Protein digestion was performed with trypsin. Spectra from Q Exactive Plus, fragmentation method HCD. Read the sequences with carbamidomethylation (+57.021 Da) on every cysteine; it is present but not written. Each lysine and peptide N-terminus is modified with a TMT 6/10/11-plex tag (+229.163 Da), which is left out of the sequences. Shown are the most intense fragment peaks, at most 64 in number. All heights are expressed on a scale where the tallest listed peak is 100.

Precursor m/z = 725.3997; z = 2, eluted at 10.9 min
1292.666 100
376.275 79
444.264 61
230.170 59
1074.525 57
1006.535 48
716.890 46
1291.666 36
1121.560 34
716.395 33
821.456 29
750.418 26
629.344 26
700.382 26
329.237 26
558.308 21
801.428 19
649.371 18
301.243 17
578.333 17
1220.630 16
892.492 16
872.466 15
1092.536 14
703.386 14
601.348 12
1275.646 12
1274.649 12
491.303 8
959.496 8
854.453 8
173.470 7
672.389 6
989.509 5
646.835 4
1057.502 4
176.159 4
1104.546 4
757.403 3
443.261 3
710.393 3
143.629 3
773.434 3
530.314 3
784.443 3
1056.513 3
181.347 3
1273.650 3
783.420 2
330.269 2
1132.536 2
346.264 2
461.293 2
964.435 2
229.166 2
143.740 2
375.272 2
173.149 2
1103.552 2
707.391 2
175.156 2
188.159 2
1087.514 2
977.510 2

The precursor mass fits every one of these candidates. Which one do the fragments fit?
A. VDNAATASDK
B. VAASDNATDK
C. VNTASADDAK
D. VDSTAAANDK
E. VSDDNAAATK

A fits best. Per candidate, the matched b and y ions number 18 for A, 6 for B, 5 for C, 9 for D and 4 for E.

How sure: 99%
What each peak is: 230.170 (tag ion); 301.243 (a(1)); 329.237 (b(1)); 376.275 (y(1)); 444.264 (b(2)); 491.303 (y(2)); 530.314 (a(3)); 558.308 (b(3)); 578.333 (y(3)); 601.348 (a(4)); 629.344 (b(4)); 649.371 (y(4)); 672.389 (a(5)); 700.382 (b(5)); 716.395 (precursor-H2O²⁺); 716.890 (precursor-NH3²⁺); 750.418 (y(5)); 773.434 (a(6)); 783.420 (b(6)-H2O); 801.428 (b(6)); 821.456 (y(6)); 854.453 (b(7)-H2O); 872.466 (b(7)); 892.492 (y(7)); 959.496 (b(8)); 989.509 (y(8)-NH3); 1006.535 (y(8)); 1056.513 (b(9)-H2O); 1057.502 (b(9)-NH3); 1074.525 (b(9)); 1103.552 (y(9)-H2O); 1121.560 (y(9))